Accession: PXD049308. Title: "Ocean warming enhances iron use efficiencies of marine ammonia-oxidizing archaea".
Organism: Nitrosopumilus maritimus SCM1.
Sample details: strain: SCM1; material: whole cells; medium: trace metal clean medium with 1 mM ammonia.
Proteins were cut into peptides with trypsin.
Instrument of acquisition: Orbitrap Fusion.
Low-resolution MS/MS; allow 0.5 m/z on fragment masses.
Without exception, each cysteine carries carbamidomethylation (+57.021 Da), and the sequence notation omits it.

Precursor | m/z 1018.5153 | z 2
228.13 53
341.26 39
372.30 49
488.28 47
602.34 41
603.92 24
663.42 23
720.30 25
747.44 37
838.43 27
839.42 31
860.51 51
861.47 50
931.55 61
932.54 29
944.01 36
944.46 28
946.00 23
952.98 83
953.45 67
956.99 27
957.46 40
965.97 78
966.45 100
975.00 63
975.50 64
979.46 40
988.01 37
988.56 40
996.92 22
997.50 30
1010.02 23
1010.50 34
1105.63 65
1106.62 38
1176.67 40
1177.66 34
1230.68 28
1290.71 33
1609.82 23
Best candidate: YFLDAHLAPAVHVNPDEK [fairly confident, 90%]
Modifications: none | Formula: C94H138N24O27 | Monoisotopic mass: 2035.0163 Da | Precursor mass error: -0.1 ppm | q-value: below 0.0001 | Protein: Blue (type 1) copper domain-containing protein (Nmar_0918, A9A2A3) | Protein's organism: Nitrosopumilus maritimus | Precursor neutral mass: 2035.016 Da
Assignments: 1105.63 (y10); 931.55 (b8); 860.51 (b7); 488.28 (y4); 602.34 (y5); 1176.67 (y11); 1106.62 (y10 iso1); 747.44 (b6); 1177.66 (y11 iso1); 932.54 (b8 iso1); 838.43 (y7)